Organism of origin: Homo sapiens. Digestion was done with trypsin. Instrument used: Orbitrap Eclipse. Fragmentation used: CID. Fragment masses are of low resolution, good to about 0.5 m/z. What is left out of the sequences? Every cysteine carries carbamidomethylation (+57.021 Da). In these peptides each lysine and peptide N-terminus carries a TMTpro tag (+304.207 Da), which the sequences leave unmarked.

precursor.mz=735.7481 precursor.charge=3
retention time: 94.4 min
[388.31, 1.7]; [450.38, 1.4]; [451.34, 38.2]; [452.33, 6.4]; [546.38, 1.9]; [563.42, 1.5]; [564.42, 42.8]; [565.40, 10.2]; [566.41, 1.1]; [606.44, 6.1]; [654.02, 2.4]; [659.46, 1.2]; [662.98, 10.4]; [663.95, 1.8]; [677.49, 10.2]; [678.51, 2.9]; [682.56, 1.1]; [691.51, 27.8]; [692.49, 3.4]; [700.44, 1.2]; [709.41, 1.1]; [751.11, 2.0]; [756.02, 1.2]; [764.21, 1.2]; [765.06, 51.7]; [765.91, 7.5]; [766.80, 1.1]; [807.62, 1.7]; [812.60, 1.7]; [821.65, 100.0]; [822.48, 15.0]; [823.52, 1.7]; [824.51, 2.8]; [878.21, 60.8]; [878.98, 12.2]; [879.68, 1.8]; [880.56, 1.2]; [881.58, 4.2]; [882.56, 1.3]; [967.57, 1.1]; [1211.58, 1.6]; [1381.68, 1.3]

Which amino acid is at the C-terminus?
Lysine (K)

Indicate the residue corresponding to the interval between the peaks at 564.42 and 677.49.
A gap of 113.07 fits leucine or isoleucine (L/I), residue mass 113.08.

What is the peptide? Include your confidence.
SGFIEEDELGFILK - very strong, 99%

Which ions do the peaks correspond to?
b12 2+ at 821.65; b13 2+ at 878.21; b11 2+ at 765.06; y2 at 564.42; y1 at 451.34; b10 2+ or b4-H2O at 691.51; b9 2+ at 662.98; y2 isotope at 565.40; y3 at 677.49; y1 isotope at 452.33; b8 2+ at 606.44; y5 at 881.58; y3 isotope at 678.51; y4 at 824.51; b9-H2O 2+ at 654.02; b8 at 1211.58; b10 at 1381.68; y5 isotope at 882.56

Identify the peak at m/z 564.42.
Assignment for m/z 564.42: y2, i.e. the last 2 residues (LK), charge 1+.

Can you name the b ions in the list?
b8, b9, b10, b11, b12 and b13.

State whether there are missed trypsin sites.
None present.

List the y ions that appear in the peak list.
y1, y2, y3, y4 and y5.